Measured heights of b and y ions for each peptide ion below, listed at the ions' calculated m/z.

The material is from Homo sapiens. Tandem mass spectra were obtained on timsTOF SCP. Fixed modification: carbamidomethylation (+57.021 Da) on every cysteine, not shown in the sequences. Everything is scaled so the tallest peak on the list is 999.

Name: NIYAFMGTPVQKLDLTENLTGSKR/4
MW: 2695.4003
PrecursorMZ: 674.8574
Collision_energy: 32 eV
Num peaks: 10
303.214 527 y2+
391.198 999 b3+
462.235 566 b4+
503.270 999 y9++
548.315 527 y5+
559.812 999 y10++
775.442 566 y7+
900.005 346 y16++
979.039 488 y18++
1118.616 275 y10+

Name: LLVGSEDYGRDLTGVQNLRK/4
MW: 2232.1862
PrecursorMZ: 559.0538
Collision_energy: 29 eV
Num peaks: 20
227.175 378 b2+
326.244 186 b3+
407.748 415 y7++
416.298 466 y3+
458.272 378 y8++
530.341 398 y4+
658.399 999 y5+
659.836 324 b12++
678.889 412 y12++
714.367 273 b7+
757.468 149 y6+
760.421 435 y13++
814.489 294 y7+
817.934 526 y14++
882.455 310 y15++
915.537 172 y8+
925.971 175 y16++
954.482 655 y17++
1004.016 378 y18++
1143.648 257 y10+

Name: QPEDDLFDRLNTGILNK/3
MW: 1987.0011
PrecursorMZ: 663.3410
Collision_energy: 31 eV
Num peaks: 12
261.156 770 y2+
544.345 367 y5+
572.328 656 y10++
645.393 457 y6+
645.862 999 y11++
702.404 584 y12++
759.436 548 y7+
759.917 512 y13++
817.431 475 y14++
872.520 385 y8+
881.952 650 y15++
921.455 397 b16++

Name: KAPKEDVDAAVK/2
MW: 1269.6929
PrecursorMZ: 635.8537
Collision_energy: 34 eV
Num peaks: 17
297.192 714 b3+
388.255 999 y4+
425.287 374 b4+
503.282 468 y5+
554.330 556 b5+
602.351 463 y6+
669.357 463 b6+
717.378 448 y7+
768.425 399 b7+
846.420 580 y8+
883.452 93 b8+
954.489 276 b9+
974.515 315 y9+
1025.526 359 b10+
1071.568 197 y10+
1124.595 266 b11+
1142.605 305 y11+

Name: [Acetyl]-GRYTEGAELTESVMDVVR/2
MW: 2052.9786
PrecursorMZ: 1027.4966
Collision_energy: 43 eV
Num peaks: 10
419.204 315 b3+
520.251 235 b4+
619.323 486 y5+
706.315 999 b6+
718.392 578 y6+
777.353 433 b7+
1019.479 296 b9+
1277.641 346 y11+
1348.678 38 y12+
1534.742 213 y14+

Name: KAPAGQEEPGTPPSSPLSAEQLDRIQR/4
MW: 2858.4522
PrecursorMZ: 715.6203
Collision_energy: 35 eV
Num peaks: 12
303.178 682 y2+
464.770 668 y7++
572.363 591 y4+
682.352 408 b7+
717.847 352 b15++
811.394 556 b8+
848.952 725 y15++
897.479 753 y16++
965.469 464 b10+
966.471 310 b20++
1025.040 999 y19++
1066.516 429 b11+

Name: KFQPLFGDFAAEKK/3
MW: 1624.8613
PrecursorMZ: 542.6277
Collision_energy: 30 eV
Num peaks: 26
273.666 562 y5++
275.208 562 y2+
307.687 606 b5++
347.200 710 y6++
404.229 540 b3+
404.250 737 y3+
404.714 540 y7++
433.224 568 y8++
475.287 677 y4+
501.282 431 b4+
506.759 399 y9++
546.325 546 y5+
563.301 317 y10++
576.298 344 b10++
611.816 688 b11++
611.827 530 y11++
614.366 999 b5+
693.393 677 y6+
740.385 382 b13++
761.434 49 b6+
808.420 382 y7+
818.456 382 b7+
865.441 349 y8+
933.483 306 b8+
1012.510 786 y9+
1080.551 371 b9+

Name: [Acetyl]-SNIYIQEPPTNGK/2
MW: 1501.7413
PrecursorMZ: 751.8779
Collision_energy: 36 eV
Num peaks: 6
357.177 999 b3+
520.240 255 b4+
613.330 525 y6+
742.373 569 y7+
870.432 722 y8+
983.516 656 y9+

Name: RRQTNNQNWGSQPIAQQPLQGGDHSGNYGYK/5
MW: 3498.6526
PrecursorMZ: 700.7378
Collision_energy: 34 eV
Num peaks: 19
367.198 374 y3+
506.755 374 b8++
530.261 374 y4+
599.795 999 b9++
628.306 516 b10++
641.776 407 y12++
671.822 381 b11++
701.325 265 y6+
735.851 356 b12++
746.844 392 y14++
770.402 334 b6+
840.919 240 b14++
876.438 352 b15++
910.422 618 y17++
925.416 174 y8+
940.467 501 b16++
1012.503 294 b8+
1015.490 153 y19++
1154.486 113 y11+

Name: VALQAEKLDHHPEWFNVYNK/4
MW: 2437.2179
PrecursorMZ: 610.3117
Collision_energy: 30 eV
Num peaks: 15
319.169 597 y5++
424.219 290 y3+
523.287 455 y4+
553.304 343 b10++
598.790 999 y9++
621.833 934 b11++
637.330 615 y5+
735.849 420 y11++
784.399 343 y6+
849.905 544 y13++
913.952 573 y14++
958.476 378 b16++
970.478 485 y7+
1013.992 449 y16++
1196.573 390 y9+

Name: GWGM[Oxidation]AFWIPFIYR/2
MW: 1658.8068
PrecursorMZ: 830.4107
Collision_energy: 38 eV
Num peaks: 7
338.182 999 y2+
448.165 185 b4+
666.270 527 b6+
695.388 684 y5+
808.472 731 y6+
852.350 740 b7+
994.551 296 y7+

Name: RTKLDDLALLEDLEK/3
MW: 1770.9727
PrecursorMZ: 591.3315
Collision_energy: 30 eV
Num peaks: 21
365.198 308 b6++
389.239 470 y3+
421.740 732 b7++
430.242 563 y7++
457.259 715 b8++
499.335 401 b4+
504.266 494 y4+
513.801 999 b9++
570.343 877 b10++
614.362 337 b5+
633.309 343 y5+
692.378 749 b12++
729.389 232 b6+
746.393 517 y6+
808.443 418 y14++
842.473 343 b7+
859.477 226 y7+
913.510 575 b8+
930.514 604 y8+
1026.594 261 b9+
1043.598 296 y9+

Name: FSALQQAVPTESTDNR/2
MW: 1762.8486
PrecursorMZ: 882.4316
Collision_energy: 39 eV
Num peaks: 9
547.287 61 b5+
592.269 315 y5+
675.346 164 b6+
746.383 527 b7+
845.452 291 b8+
919.412 999 y8+
942.504 424 b9+
1018.480 369 y9+
1089.517 394 y10+